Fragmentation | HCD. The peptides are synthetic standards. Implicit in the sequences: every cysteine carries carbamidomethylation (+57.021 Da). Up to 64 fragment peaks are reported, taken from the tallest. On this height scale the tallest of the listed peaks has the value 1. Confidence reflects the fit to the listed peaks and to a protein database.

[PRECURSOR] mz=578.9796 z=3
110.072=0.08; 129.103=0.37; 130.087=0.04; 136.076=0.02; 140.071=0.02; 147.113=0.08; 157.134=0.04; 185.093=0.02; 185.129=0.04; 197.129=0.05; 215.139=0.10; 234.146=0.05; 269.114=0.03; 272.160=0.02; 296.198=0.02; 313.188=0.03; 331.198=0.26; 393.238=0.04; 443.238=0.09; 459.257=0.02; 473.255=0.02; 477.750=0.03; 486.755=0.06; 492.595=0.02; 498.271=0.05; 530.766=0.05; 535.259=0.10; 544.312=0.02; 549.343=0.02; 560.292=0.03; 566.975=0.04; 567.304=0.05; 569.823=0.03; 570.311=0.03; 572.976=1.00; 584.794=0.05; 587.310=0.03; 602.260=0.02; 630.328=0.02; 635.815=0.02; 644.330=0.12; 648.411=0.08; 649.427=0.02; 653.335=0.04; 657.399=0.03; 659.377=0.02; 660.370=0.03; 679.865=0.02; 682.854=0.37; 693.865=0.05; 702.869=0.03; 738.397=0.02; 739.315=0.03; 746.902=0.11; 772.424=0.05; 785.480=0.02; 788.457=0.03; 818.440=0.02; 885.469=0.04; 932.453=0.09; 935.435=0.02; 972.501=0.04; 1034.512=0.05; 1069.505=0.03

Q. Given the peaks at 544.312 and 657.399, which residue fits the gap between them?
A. Gap: 113.087 | Match: leucine or isoleucine (L/I) | Residue mass: 113.084

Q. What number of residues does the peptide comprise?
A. It has 15 residues.

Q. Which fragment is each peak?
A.
m/z 110.072: H immonium
m/z 129.103: y_1-H2O
m/z 130.087: y_1-NH3
m/z 147.113: y_1
m/z 185.093: internal PS
m/z 197.129: internal PV
m/z 215.139: a_2
m/z 234.146: y_2
m/z 296.198: internal PVV
m/z 313.188: y_3-H2O
m/z 331.198: y_3
m/z 393.238: b_7-H2O++
m/z 473.255: b_8-H2O++
m/z 498.271: y_13+++
m/z 530.766: b_9-H2O++
m/z 535.259: y_9++
m/z 544.312: y_5
m/z 549.343: b_5-H2O
m/z 572.976: precursor-H2O+++
m/z 584.794: y_10++
m/z 587.310: b_10-H2O++
m/z 644.330: b_11-H2O++
m/z 648.411: b_6-H2O
m/z 653.335: b_11++
m/z 657.399: y_6
m/z 682.854: y_12++
m/z 693.865: b_12-H2O++
m/z 702.869: b_12++
m/z 746.902: y_13++
m/z 772.424: y_7
m/z 932.453: y_8
m/z 1069.505: y_9

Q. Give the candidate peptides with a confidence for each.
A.
#1 EIKPVVHCDINVPSK | 0.99